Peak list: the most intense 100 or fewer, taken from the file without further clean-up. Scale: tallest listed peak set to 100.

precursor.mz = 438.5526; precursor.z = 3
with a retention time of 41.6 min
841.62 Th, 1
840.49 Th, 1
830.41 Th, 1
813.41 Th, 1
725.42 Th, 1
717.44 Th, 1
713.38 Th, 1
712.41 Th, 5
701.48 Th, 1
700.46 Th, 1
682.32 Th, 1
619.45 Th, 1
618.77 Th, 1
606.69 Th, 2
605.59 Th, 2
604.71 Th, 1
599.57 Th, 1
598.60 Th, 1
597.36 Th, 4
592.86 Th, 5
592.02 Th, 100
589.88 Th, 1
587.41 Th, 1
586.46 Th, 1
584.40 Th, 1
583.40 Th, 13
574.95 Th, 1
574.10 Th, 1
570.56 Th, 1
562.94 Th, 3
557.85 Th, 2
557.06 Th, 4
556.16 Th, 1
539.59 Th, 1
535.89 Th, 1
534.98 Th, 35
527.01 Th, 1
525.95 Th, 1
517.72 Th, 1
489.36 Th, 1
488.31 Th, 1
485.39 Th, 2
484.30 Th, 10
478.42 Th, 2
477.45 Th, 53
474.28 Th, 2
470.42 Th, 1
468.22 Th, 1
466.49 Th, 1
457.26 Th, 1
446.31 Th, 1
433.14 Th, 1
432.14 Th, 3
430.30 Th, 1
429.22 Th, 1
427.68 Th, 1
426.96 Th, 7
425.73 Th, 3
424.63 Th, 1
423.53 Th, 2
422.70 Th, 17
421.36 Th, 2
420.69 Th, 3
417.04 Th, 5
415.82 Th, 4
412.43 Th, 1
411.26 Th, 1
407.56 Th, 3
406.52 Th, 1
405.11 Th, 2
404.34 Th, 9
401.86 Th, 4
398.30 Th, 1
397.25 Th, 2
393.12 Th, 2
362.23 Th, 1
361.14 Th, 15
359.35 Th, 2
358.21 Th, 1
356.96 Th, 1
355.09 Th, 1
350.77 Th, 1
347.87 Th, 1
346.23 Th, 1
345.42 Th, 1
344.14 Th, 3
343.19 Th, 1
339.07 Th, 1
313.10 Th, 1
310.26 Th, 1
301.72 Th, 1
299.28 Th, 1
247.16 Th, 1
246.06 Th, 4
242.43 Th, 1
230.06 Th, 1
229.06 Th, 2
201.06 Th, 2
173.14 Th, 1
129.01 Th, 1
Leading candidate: MNDIKDLSSYK
Assignment confidence: 99%
Other possibilities: none
Calculated mass: 1312.6333 Da
Error: +2.0 ppm
Share of listed intensity explained: 64%
Cleavages seen: 8 of 10
Source protein: Alpha-subunit of electron transfer flavoprotein (etfA1, Q188I8)
Taxon: Clostridioides difficile
Precursor neutral mass: 1312.636 Da
Residues the ladder does not order: S9-K11
Marked peaks: 397.25 y3, 484.30 y4, 597.36 y5, 712.41 y6, 420.69 y7++, 477.45 y8++, 534.98 y9++, 592.02 y10++, 246.06 b2, 361.14 b3, 415.82 b7++, 229.06 b2-NH3, 344.14 b3-NH3, 362.23 b3 isotope, 398.30 y3 isotope, 485.39 y4 isotope, 713.38 y6 isotope

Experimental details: The sample analysed here came from Clostridioides difficile 630. Conditions of this sample: strain: 630Δerm; material: cells; extract: cytosolic protein fraction; medium: brain heart infusion (BHI) complex medium; time: late exponential phase; internal standard: 15N-labelled cells grown on 15N-CDCM. The digestion used trypsin. Instrument used: LTQ Orbitrap Velos. Fragmentation used: CID. Low-resolution MS/MS; allow 0.5 m/z on fragment masses.